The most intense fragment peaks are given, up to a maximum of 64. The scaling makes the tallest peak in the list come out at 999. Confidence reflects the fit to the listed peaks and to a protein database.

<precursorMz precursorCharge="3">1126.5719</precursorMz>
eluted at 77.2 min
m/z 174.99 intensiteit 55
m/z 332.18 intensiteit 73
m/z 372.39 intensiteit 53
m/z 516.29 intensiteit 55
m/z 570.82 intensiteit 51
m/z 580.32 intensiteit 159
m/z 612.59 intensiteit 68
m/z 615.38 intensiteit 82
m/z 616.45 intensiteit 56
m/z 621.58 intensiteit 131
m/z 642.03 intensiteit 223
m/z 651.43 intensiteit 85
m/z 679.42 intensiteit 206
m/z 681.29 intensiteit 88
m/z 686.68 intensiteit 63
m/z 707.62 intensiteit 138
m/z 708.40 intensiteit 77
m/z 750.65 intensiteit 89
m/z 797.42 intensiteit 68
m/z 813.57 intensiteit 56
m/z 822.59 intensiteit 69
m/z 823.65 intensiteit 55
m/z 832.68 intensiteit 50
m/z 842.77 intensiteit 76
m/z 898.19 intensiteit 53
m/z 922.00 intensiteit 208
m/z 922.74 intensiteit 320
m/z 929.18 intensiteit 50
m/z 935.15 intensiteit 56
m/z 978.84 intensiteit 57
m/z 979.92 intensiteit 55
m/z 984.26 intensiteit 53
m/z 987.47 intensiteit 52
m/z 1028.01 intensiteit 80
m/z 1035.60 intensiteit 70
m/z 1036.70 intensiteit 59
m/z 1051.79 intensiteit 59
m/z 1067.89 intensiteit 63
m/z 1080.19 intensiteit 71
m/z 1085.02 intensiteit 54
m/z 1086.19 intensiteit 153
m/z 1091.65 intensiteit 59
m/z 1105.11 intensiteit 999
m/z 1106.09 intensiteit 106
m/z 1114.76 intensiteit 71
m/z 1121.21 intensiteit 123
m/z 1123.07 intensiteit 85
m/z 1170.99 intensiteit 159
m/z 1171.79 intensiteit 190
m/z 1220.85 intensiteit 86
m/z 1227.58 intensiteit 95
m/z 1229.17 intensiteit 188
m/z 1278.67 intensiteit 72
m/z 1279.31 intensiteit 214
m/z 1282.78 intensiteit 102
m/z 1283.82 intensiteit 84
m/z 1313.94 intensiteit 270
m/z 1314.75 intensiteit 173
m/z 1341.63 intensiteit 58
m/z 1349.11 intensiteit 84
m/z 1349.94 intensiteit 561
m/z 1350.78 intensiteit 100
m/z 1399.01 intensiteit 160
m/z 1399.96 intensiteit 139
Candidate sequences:
#1 QIAMHVAATNPTALDASGVDQAVVERESN(+0.98)ILR [0.45]
#2 Q(+0.98)IAMHVAATNPTALDASGVDQAVVERESNILR [0.15]
The fragments leave the site open.
Neutral mass: 3376.694 Da
Matched peaks (top candidate):
m/z 174.99 intensiteit 55 <y1>
m/z 332.18 intensiteit 73 <none>
m/z 372.39 intensiteit 53 <none>
m/z 516.29 intensiteit 55 <y4>
m/z 570.82 intensiteit 51 <none>
m/z 580.32 intensiteit 159 <none>
m/z 612.59 intensiteit 68 <none>
m/z 615.38 intensiteit 82 <y17^3>
m/z 616.45 intensiteit 56 <none>
m/z 621.58 intensiteit 131 <none>
m/z 642.03 intensiteit 223 <none>
m/z 651.43 intensiteit 85 <none>
m/z 679.42 intensiteit 206 <none>
m/z 681.29 intensiteit 88 <none>
m/z 686.68 intensiteit 63 <none>
m/z 707.62 intensiteit 138 <none>
m/z 708.40 intensiteit 77 <none>
m/z 750.65 intensiteit 89 <none>
m/z 797.42 intensiteit 68 <none>
m/z 813.57 intensiteit 56 <none>
m/z 822.59 intensiteit 69 <b8>
m/z 823.65 intensiteit 55 <none>
m/z 832.68 intensiteit 50 <none>
m/z 842.77 intensiteit 76 <none>
m/z 898.19 intensiteit 53 <none>
m/z 922.00 intensiteit 208 <none>
m/z 922.74 intensiteit 320 <y17^2>
m/z 929.18 intensiteit 50 <none>
m/z 935.15 intensiteit 56 <none>
m/z 978.84 intensiteit 57 <none>
m/z 979.92 intensiteit 55 <none>
m/z 984.26 intensiteit 53 <none>
m/z 987.47 intensiteit 52 <none>
m/z 1028.01 intensiteit 80 <none>
m/z 1035.60 intensiteit 70 <none>
m/z 1036.70 intensiteit 59 <none>
m/z 1051.79 intensiteit 59 <none>
m/z 1067.89 intensiteit 63 <none>
m/z 1080.19 intensiteit 71 <none>
m/z 1085.02 intensiteit 54 <none>
m/z 1086.19 intensiteit 153 <none>
m/z 1091.65 intensiteit 59 <none>
m/z 1105.11 intensiteit 999 <none>
m/z 1106.09 intensiteit 106 <none>
m/z 1114.76 intensiteit 71 <none>
m/z 1121.21 intensiteit 123 <none>
m/z 1123.07 intensiteit 85 <none>
m/z 1170.99 intensiteit 159 <y22^2>
m/z 1171.79 intensiteit 190 <none>
m/z 1220.85 intensiteit 86 <none>
m/z 1227.58 intensiteit 95 <none>
m/z 1229.17 intensiteit 188 <none>
m/z 1278.67 intensiteit 72 <none>
m/z 1279.31 intensiteit 214 <none>
m/z 1282.78 intensiteit 102 <none>
m/z 1283.82 intensiteit 84 <none>
m/z 1313.94 intensiteit 270 <none>
m/z 1314.75 intensiteit 173 <none>
m/z 1341.63 intensiteit 58 <none>
m/z 1349.11 intensiteit 84 <none>
m/z 1349.94 intensiteit 561 <y26^2>
m/z 1350.78 intensiteit 100 <none>
m/z 1399.01 intensiteit 160 <y27^2>
m/z 1399.96 intensiteit 139 <none>

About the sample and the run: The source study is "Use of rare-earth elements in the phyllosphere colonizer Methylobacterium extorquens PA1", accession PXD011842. The sample is from Methylorubrum extorquens PA1. Sample details: strain: PA1; material: bacterial cells. The proteins were cleaved with trypsin. The peptide ions were fragmented by HCD; the mass spectrometer was Orbitrap Fusion. The fragment scans are low resolution (about ±0.5 m/z).